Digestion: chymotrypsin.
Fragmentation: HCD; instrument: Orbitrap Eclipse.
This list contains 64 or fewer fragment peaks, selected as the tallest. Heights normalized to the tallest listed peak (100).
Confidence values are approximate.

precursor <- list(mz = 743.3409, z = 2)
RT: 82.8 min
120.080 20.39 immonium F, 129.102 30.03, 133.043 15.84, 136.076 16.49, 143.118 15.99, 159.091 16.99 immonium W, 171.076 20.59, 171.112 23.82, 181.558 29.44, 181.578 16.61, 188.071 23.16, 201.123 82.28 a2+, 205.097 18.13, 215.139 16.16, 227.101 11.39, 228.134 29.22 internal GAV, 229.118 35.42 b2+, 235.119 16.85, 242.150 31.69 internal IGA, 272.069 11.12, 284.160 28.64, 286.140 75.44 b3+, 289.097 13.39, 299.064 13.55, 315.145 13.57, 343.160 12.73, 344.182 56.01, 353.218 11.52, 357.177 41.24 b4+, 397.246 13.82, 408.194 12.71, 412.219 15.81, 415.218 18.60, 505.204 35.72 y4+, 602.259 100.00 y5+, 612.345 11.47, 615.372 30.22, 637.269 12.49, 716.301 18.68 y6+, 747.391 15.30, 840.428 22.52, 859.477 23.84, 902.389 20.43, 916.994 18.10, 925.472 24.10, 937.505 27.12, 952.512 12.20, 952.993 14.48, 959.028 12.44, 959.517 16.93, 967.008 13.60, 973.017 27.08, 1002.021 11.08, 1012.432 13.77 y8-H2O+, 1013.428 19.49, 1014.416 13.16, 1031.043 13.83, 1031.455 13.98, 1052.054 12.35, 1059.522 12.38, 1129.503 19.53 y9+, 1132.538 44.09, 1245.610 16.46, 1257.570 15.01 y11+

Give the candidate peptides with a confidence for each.
DIGAVQWNPHDSF (0.99)

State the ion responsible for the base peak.
The peak at m/z 602.259 belongs to y5+, i.e. the last 5 residues (PHDSF), charge 1+.

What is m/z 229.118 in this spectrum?
The annotation at m/z 229.118 is b2+, which stands for the first 2 residues (DI), charge 1+.

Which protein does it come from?
GATOR2 complex protein WDR59 (WDR59, Q6PJI9), residues 61 to 73.